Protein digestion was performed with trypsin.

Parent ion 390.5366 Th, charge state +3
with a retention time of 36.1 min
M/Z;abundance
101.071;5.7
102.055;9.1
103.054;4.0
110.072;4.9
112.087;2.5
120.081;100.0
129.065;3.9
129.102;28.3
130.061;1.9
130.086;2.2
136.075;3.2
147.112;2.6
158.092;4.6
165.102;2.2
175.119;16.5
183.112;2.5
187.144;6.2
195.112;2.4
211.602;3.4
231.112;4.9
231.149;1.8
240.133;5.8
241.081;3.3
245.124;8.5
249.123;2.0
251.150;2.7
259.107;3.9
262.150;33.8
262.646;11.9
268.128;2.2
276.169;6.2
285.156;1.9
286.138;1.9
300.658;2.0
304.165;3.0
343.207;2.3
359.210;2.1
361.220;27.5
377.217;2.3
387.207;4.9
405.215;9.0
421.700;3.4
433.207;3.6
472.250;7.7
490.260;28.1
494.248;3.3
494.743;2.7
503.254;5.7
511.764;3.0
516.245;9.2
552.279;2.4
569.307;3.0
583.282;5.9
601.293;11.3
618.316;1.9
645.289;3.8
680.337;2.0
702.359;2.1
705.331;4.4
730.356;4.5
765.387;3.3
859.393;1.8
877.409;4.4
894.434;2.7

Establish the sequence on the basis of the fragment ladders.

The precursor at m/z 390.5366, charge 3+, has a neutral mass of 1168.588 Da.

Here is the y series, read from the C-terminus and starting from water plus a proton (19.018):
y1 175.119: +156.101 = R
y2 262.150: +87.031 = S
y3 361.220: +99.070 = V
y4 490.260: +129.040 = E
y5 618.316: +128.056 = Q
y6 765.387: +147.071 = F
y7 894.434: +129.047 = E
The gap from the last y ion to the whole peptide (MH+) is 275.16, which corresponds to a gap consistent with F + K

Start at 1.007 (a proton) and follow the b series from the N-terminus:
b2 276.169: +275.162 = a gap consistent with F + K
b3 405.215: +129.046 = E
b4 552.279: +147.064 = F
b5 680.337: +128.058 = Q

Sequence with mass gaps: [gap 275.162]EFQEVSR.

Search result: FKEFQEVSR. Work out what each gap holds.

275.162 = FK (calculated 275.163)
Calculated mass 1168.588 Da; observed 1168.588 Da.

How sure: firm
Explained peaks: imm. Q at 101.07, imm. E at 102.06, imm. R-NH3 at 112.09, imm. F at 120.08, y1-NH3+ at 158.09, y1+ at 175.12, y2-NH3+ at 245.12, y2+ at 262.15, b4-NH3++ at 268.13, b2+ at 276.17, y5-H2O++ at 300.66, y3-H2O+ at 343.21, y3+ at 361.22, a3+ at 377.22, b3-H2O+ at 387.21, b3+ at 405.22, y4-H2O+ at 472.25, y4+ at 490.26, y8-NH3++ at 503.25, y8++ at 511.76, b4+ at 552.28, y5-NH3+ at 601.29, y5+ at 618.32, b5+ at 680.34, y6+ at 765.39, y7-NH3+ at 877.41, y7+ at 894.43